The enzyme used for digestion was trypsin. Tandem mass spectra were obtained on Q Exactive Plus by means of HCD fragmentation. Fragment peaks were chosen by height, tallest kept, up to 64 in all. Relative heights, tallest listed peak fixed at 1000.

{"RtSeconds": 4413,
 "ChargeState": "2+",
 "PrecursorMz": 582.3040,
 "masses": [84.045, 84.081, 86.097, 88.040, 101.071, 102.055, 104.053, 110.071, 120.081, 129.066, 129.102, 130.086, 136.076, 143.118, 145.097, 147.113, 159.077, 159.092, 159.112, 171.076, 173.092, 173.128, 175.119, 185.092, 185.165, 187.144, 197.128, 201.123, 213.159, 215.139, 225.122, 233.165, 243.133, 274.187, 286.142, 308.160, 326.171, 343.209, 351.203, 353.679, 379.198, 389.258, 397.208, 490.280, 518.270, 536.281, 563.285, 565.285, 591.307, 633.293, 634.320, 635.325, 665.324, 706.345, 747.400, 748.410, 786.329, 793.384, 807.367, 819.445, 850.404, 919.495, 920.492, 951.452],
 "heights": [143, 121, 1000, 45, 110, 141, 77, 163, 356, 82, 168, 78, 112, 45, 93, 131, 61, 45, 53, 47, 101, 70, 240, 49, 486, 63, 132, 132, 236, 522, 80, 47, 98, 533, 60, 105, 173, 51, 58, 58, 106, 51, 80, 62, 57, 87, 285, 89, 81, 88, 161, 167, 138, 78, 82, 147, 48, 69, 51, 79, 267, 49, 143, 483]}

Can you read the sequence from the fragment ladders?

Neutral mass 1162.593 Da (precursor m/z 582.3040, 2+).

Beginning at water plus a proton (19.018), read the y ions from the C-terminus:
y1 175.119: +156.101 = R
y2 274.187: +99.068 = V
y4 536.281: +262.094 = tentatively D + F, or M + M, order unknown
y5 665.324: +129.043 = E
y6 793.384: +128.060 = Q
y7 850.404: +57.020 = G
y8 951.452: +101.048 = T
MH+ minus the last y ion: 212.15 = tentatively L/I + V, order unknown

Combined: (212.15 Da)TGQE(262.094 Da)VR. These steps give only the mass of each gap.

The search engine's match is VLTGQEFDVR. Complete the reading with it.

212.15: VL, 212.152 by calculation
262.094: FD, 262.095 by calculation
Total: 1162.598 Da calculated, 1162.593 Da from the precursor.

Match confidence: firm, 99%
Fragment assignments: 84.05 imm E-H2O, 86.10 imm L/I, 88.04 imm D, 101.07 imm Q, 102.06 imm E, 120.08 imm F, 159.08 int(TG), 175.12 y1, 185.17 a2, 187.14 int(LT-CO), 197.13 int(LT-H2O), 213.16 b2, 215.14 int(LT), 274.19 y2, 518.27 y4-H2O, 536.28 y4, 665.32 y5, 793.38 y6, 850.40 y7, 951.45 y8